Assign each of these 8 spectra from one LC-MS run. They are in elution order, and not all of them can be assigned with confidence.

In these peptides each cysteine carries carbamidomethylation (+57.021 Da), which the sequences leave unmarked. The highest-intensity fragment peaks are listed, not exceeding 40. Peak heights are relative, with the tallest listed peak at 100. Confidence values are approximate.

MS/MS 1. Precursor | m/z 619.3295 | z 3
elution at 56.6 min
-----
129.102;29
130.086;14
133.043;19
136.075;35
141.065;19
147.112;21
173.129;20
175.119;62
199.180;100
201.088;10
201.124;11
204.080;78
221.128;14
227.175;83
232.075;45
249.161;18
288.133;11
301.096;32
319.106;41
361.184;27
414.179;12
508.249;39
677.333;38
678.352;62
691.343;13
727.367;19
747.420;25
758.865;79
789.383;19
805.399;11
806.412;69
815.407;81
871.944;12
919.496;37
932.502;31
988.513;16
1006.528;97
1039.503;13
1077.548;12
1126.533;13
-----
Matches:
1. LLIYSASYRYTGVPD(-18.01)R	20%
2. LLIYSASYRYT(-18.01)GVPDR	15%
3. other	65%
Too few site-determining ions to place the modification firmly.
Peak annotations (top candidate):
-----
129.102;29 (n/a)
130.086;14 (n/a)
133.043;19 (n/a)
136.075;35 (immonium Y)
141.065;19 (n/a)
147.112;21 (n/a)
173.129;20 (n/a)
175.119;62 (y1)
199.180;100 (a2)
201.088;10 (n/a)
201.124;11 (n/a)
204.080;78 (n/a)
221.128;14 (n/a)
227.175;83 (b2)
232.075;45 (n/a)
249.161;18 (n/a)
288.133;11 (n/a)
301.096;32 (n/a)
319.106;41 (n/a)
361.184;27 (n/a)
414.179;12 (n/a)
508.249;39 (y5-17)
677.333;38 (y12^2)
678.352;62 (n/a)
691.343;13 (n/a)
727.367;19 (n/a)
747.420;25 (n/a)
758.865;79 (y13^2)
789.383;19 (y7)
805.399;11 (n/a)
806.412;69 (y14-18^2)
815.407;81 (y14^2)
871.944;12 (y15^2)
919.496;37 (n/a)
932.502;31 (n/a)
988.513;16 (n/a)
1006.528;97 (n/a)
1039.503;13 (n/a)
1077.548;12 (n/a)
1126.533;13 (n/a)
-----

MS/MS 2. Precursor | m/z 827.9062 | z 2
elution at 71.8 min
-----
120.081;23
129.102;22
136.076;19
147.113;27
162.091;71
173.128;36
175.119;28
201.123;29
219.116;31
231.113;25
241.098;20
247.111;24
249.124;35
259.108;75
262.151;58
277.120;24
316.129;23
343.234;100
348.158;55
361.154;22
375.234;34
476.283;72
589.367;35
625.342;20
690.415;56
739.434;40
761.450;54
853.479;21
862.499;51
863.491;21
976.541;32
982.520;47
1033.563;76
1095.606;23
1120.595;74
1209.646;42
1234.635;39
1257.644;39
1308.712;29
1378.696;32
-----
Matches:
1. (+42.01)-FSGSNSGNTATLTISR	80%
2. other	20%
Peak annotations:
-----
120.081;23 (immonium F)
129.102;22 (n/a)
136.076;19 (n/a)
147.113;27 (n/a)
162.091;71 (a1)
173.128;36 (int. IS-28)
175.119;28 (y1)
201.123;29 (int. IS)
219.116;31 (n/a)
231.113;25 (n/a)
241.098;20 (n/a)
247.111;24 (n/a)
249.124;35 (a2)
259.108;75 (b2-18)
262.151;58 (y2)
277.120;24 (b2)
316.129;23 (b3-18)
343.234;100 (n/a)
348.158;55 (n/a)
361.154;22 (n/a)
375.234;34 (y3)
476.283;72 (y4)
589.367;35 (y5)
625.342;20 (n/a)
690.415;56 (y6)
739.434;40 (n/a)
761.450;54 (y7)
853.479;21 (n/a)
862.499;51 (y8)
863.491;21 (n/a)
976.541;32 (y9)
982.520;47 (n/a)
1033.563;76 (y10)
1095.606;23 (n/a)
1120.595;74 (y11)
1209.646;42 (n/a)
1234.635;39 (y12)
1257.644;39 (n/a)
1308.712;29 (n/a)
1378.696;32 (y14)
-----

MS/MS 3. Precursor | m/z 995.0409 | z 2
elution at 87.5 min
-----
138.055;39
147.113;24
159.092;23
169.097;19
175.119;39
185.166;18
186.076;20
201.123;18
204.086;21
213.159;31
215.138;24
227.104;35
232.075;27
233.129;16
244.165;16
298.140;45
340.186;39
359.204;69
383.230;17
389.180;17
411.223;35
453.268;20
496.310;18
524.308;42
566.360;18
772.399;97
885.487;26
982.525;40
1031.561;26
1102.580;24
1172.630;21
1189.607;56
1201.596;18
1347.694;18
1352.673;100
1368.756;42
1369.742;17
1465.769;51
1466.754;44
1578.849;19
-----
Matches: unassigned

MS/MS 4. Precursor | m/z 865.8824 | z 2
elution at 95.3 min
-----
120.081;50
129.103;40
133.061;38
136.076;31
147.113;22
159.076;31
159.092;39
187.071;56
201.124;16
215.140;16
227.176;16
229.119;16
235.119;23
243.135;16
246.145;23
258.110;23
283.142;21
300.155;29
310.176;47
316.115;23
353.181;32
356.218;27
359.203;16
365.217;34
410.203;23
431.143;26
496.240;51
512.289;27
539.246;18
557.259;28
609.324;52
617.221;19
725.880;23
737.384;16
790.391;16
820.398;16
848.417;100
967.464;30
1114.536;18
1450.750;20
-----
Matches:
1. DAEDWFFSKTEELN	99%
Modified residues: none | Error: +1.8 ppm | Cleavages seen: 8 of 13 | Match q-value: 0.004 | Peptide ends: one end was not made by the enzyme | Order not fixed by the main ion series: D1-A2, S8-E12
Peak annotations:
-----
120.081;50 (immonium F)
129.103;40 (n/a)
133.061;38 (y1)
136.076;31 (n/a)
147.113;22 (n/a)
159.076;31 (a2)
159.092;39 (immonium W)
187.071;56 (b2)
201.124;16 (n/a)
215.140;16 (n/a)
227.176;16 (n/a)
229.119;16 (y2-17)
235.119;23 (n/a)
243.135;16 (n/a)
246.145;23 (y2)
258.110;23 (n/a)
283.142;21 (n/a)
300.155;29 (n/a)
310.176;47 (n/a)
316.115;23 (b3)
353.181;32 (n/a)
356.218;27 (n/a)
359.203;16 (n/a)
365.217;34 (n/a)
410.203;23 (n/a)
431.143;26 (b4)
496.240;51 (n/a)
512.289;27 (n/a)
539.246;18 (n/a)
557.259;28 (n/a)
609.324;52 (n/a)
617.221;19 (b5)
725.880;23 (n/a)
737.384;16 (n/a)
790.391;16 (n/a)
820.398;16 (y7)
848.417;100 (n/a)
967.464;30 (y8)
1114.536;18 (y9)
1450.750;20 (n/a)
-----

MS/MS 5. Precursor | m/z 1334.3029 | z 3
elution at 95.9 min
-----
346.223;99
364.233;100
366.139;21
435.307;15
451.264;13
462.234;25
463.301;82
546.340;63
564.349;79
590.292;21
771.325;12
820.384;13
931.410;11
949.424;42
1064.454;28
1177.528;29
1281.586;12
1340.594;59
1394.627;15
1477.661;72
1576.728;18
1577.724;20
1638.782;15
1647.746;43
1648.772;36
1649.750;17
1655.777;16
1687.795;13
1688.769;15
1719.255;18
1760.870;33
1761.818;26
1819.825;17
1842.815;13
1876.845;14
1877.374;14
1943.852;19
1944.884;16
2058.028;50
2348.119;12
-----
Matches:
1. HLIVTPSGCGEQN(+0.98)M(+15.99)IGMTPTVIAVHYLDETEQWEK	75%
2. HLIVTPSGCGEQ(+0.98)NM(+15.99)IGMTPTVIAVHYLDETEQWEK	20%
Too few site-determining ions to place the modification firmly.
Peak annotations (top candidate):
-----
346.223;99 (b3-18)
364.233;100 (b3)
366.139;21 (n/a)
435.307;15 (a4)
451.264;13 (n/a)
462.234;25 (y3)
463.301;82 (b4)
546.340;63 (b5-18)
564.349;79 (b5)
590.292;21 (y4)
771.325;12 (b14^2)
820.384;13 (y6)
931.410;11 (y7-18)
949.424;42 (y7)
1064.454;28 (y8)
1177.528;29 (y9)
1281.586;12 (n/a)
1340.594;59 (y10)
1394.627;15 (b13)
1477.661;72 (y11)
1576.728;18 (y12)
1577.724;20 (y12 M+1)
1638.782;15 (n/a)
1647.746;43 (y13)
1648.772;36 (n/a)
1649.750;17 (n/a)
1655.777;16 (n/a)
1687.795;13 (n/a)
1688.769;15 (n/a)
1719.255;18 (y30^2)
1760.870;33 (y14)
1761.818;26 (b32-17^2)
1819.825;17 (n/a)
1842.815;13 (b17)
1876.845;14 (n/a)
1877.374;14 (n/a)
1943.852;19 (b18)
1944.884;16 (n/a)
2058.028;50 (y17)
2348.119;12 (n/a)
-----

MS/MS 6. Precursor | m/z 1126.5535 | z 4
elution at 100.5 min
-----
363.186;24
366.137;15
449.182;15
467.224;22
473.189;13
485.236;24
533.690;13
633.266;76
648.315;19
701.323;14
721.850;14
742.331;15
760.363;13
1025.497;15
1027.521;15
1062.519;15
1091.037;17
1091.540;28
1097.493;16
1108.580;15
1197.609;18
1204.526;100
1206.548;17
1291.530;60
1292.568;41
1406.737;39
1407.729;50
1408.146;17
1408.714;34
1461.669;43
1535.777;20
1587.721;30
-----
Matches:
1. YICPHAPVRPVTLNMNVAM(+15.99)PSWFDIIGLSPDSQEDESGIK isolated at M+3	30%
2. YICPHAPVRPVTLNM(+15.99)NVAMPSWFDIIGLSPDSQEDESGIK isolated at M+3	25%
3. other	45%
Too few site-determining ions to place the modification firmly.
Peak annotations (top candidate):
-----
363.186;24 (n/a)
366.137;15 (n/a)
449.182;15 (int. WFD)
467.224;22 (n/a)
473.189;13 (n/a)
485.236;24 (n/a)
533.690;13 (n/a)
633.266;76 (int. PSWFD)
648.315;19 (y6)
701.323;14 (n/a)
721.850;14 (n/a)
742.331;15 (b6)
760.363;13 (n/a)
1025.497;15 (n/a)
1027.521;15 (n/a)
1062.519;15 (n/a)
1091.037;17 (b19^2)
1091.540;28 (b19^2 M+1)
1097.493;16 (n/a)
1108.580;15 (n/a)
1197.609;18 (n/a)
1204.526;100 (y11)
1206.548;17 (n/a)
1291.530;60 (n/a)
1292.568;41 (n/a)
1406.737;39 (n/a)
1407.729;50 (n/a)
1408.146;17 (n/a)
1408.714;34 (n/a)
1461.669;43 (y14)
1535.777;20 (n/a)
1587.721;30 (n/a)
-----

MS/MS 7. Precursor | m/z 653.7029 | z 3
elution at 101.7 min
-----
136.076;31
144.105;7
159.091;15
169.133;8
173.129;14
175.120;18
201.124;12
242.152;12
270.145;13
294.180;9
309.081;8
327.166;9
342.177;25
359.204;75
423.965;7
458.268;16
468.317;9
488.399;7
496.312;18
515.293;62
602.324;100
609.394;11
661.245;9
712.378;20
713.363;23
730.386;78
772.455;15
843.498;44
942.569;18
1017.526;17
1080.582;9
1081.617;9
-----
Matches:
1. APKLLIYAASSLQSGVPSR isolated at M+1	90%
Modified residues: none | Cleavages seen: 7 of 18 | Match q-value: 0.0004 | Order not fixed by the main ion series: A1-A9, S10-L12, P17-S18
Peak annotations:
-----
136.076;31 (immonium Y)
144.105;7 (n/a)
159.091;15 (n/a)
169.133;8 (n/a)
173.129;14 (int. SL-28)
175.120;18 (y1)
201.124;12 (int. SL)
242.152;12 (int. LQ)
270.145;13 (n/a)
294.180;9 (n/a)
309.081;8 (n/a)
327.166;9 (n/a)
342.177;25 (y3-17)
359.204;75 (y3)
423.965;7 (n/a)
458.268;16 (y4)
468.317;9 (n/a)
488.399;7 (n/a)
496.312;18 (n/a)
515.293;62 (y5)
602.324;100 (y6)
609.394;11 (n/a)
661.245;9 (n/a)
712.378;20 (y7-18)
713.363;23 (y7-17)
730.386;78 (y7)
772.455;15 (n/a)
843.498;44 (n/a)
942.569;18 (n/a)
1017.526;17 (y10)
1080.582;9 (n/a)
1081.617;9 (n/a)
-----

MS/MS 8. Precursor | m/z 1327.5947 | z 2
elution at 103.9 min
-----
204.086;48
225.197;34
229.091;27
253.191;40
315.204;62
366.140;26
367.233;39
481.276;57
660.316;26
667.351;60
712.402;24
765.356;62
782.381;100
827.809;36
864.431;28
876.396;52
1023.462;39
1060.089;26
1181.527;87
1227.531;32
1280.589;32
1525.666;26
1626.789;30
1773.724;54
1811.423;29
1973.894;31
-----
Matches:
1. (+26.02)-LLNNWDVCADM(+15.99)VGTFTDTEDPAK	90%
Modified residues: an acetaldehyde adduct on the N-terminus and oxidation on M11 | Error: +2.7 ppm | Cleavages seen: 13 of 22 | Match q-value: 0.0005 | Order not fixed by the main ion series: L1-L2, C8-D10, G13-T14, T16-D17, T18-D20, P21-K23
Peak annotations:
-----
204.086;48 (n/a)
225.197;34 (a2)
229.091;27 (int. NN)
253.191;40 (b2)
315.204;62 (y3)
366.140;26 (n/a)
367.233;39 (b3)
481.276;57 (b4)
660.316;26 (y6)
667.351;60 (b5)
712.402;24 (n/a)
765.356;62 (b6-17)
782.381;100 (b6)
827.809;36 (n/a)
864.431;28 (b7-17)
876.396;52 (y8)
1023.462;39 (y9)
1060.089;26 (n/a)
1181.527;87 (y11)
1227.531;32 (b10)
1280.589;32 (y12)
1525.666;26 (n/a)
1626.789;30 (n/a)
1773.724;54 (y16)
1811.423;29 (n/a)
1973.894;31 (n/a)
-----

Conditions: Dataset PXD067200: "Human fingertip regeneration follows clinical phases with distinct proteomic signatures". Source organism: Homo sapiens. Recorded for this sample: material: wound fluid; clinical group: fingertip amputation wound; treatment: silicone finger cap. The protein sample was treated with trypsin for digestion. Note that the instrument was Q Exactive HF.